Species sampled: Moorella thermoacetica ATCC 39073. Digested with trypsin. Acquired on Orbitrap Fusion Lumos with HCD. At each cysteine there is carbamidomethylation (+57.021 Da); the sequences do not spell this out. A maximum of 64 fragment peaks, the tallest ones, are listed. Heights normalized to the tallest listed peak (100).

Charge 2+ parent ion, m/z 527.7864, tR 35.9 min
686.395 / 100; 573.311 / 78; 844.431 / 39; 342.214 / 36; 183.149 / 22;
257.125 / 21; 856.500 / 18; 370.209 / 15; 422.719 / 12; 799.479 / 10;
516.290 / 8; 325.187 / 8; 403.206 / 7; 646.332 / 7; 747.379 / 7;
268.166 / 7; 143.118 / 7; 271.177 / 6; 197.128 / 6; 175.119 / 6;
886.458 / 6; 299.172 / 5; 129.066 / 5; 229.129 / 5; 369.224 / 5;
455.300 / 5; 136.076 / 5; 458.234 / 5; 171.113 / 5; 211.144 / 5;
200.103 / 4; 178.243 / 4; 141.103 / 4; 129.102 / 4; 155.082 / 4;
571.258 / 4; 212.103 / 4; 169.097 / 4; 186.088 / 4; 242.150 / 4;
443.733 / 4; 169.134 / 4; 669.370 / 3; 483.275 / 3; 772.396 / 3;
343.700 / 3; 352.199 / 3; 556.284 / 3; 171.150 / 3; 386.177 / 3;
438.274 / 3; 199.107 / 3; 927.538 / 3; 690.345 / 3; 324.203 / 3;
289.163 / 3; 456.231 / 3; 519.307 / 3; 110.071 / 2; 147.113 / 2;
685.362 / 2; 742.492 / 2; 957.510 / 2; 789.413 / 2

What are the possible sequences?
* PIPTYNPPR, 99%

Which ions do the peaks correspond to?
imm(Y) = 136.08, y1 = 175.12, a2 = 183.15, b2 = 211.14, y3-NH3 = 352.20, y3 = 369.22, y7(2+) = 422.72, y5 = 646.33, y6 = 747.38, y7 = 844.43, y8 = 957.51

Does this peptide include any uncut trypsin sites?
None were missed.